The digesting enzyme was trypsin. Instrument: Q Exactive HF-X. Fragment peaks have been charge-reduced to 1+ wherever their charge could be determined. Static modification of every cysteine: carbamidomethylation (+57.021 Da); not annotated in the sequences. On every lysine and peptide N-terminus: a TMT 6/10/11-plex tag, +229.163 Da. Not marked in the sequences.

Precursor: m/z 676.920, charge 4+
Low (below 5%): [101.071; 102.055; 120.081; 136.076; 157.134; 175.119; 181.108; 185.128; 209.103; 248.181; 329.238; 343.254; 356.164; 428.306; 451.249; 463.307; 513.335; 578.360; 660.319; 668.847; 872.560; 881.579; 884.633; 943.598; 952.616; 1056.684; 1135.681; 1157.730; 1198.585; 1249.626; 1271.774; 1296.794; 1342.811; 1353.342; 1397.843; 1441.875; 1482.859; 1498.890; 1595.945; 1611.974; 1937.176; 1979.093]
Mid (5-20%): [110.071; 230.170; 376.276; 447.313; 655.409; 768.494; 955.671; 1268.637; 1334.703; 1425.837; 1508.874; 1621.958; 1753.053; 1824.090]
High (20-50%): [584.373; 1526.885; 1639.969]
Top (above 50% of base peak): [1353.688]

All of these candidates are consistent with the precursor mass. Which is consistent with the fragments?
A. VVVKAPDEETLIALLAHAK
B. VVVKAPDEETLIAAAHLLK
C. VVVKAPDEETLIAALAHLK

The answer is A. How many b and y ions match? 18 for A, 14 for B and 14 for C.

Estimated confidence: near certain
Matched peaks: {"y1": 376.276, "y2": 447.313, "y3": 584.373, "y4": 655.409, "y5": 768.494, "y6": 881.579, "y7": 952.616, "b1": 329.238, "b2": 428.306, "b4": 884.633, "b5": 955.671, "b8": 1296.794, "b9": 1425.837, "b10": 1526.885, "b11": 1639.969, "b12": 1753.053, "b13": 1824.090, "b14": 1937.176, "b10-18": 1508.874, "b11-18": 1621.958, "a9": 1397.843, "a10": 1498.890, "a11": 1611.974, "internal-IA-28": 157.134, "internal-AH-28": 181.108, "internal-IA": 185.128, "internal-AH": 209.103, "imm(E)": 102.055, "imm(H)": 110.071, "whole tag": 230.170}